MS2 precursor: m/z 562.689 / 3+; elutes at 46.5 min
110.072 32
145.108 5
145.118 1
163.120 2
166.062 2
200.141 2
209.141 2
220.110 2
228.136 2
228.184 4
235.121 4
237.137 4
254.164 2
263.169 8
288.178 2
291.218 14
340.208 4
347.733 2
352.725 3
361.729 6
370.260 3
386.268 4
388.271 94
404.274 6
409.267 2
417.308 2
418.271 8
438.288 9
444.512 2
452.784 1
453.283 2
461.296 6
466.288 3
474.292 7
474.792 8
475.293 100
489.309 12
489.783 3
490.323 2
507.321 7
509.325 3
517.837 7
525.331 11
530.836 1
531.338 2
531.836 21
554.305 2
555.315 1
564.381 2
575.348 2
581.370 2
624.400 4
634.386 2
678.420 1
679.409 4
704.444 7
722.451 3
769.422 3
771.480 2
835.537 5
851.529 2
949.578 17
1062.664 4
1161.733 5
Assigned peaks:
| m/z | ion |
|---|---|
| 291.218 | y1 +K(itraq4) |
| 388.271 | y2 +P |
| 525.331 | y3 +H |
| 263.169 | y3²⁺ |
| 624.400 | y4 +V |
| 851.529 | y6 +NI |
| 417.308 | b1 +(itraq4)-K(itraq4) |
| 564.381 | b2 +F |
| 722.451 | b4 +GT |
| 361.729 | b4²⁺ |
| 835.537 | b5 +I |
| 418.271 | b5²⁺ |
| 949.578 | b6 +N |
| 475.293 | b6²⁺ |
| 1062.664 | b7 +I |
| 531.836 | b7²⁺ |
| 1161.733 | b8 +V |
| 581.370 | b8²⁺ |
| 370.260 | y2-H2O |
| 507.321 | y3-H2O |
| 704.444 | b4-H2O |
| 352.725 | b4-H2O²⁺ |
| 409.267 | b5-H2O²⁺ |
| 466.288 | b6-H2O²⁺ |
| 200.141 | int. IN-CO |
| 209.141 | int. VH-CO |
| 228.136 | int. IN |
| 235.121 | int. HP |
| 237.137 | int. VH |
| 110.072 | immonium H |
Sequence: (itraq4)-K(itraq4)FGTINIVHPK(itraq4)
Match confidence: strong, 90%
Formula: C71[13C]9H132N19[15N]3O17; Matched intensity: 76%; Taxon: Homo sapiens; Measured neutral mass: 1685.045 Da; Residues whose order the peaks leave open: G3-T4

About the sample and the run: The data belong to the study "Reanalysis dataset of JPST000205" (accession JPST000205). The sample under study is from Homo sapiens. Sample conditions: strain: HCT116; material: cells; health: colorectal cancer; itraq mix: metastatic clone (116, 117) vs non-metastatic parent clone (114, 115). The protease here was trypsin. The experiment used LTQ Orbitrap Velos as its mass spectrometer.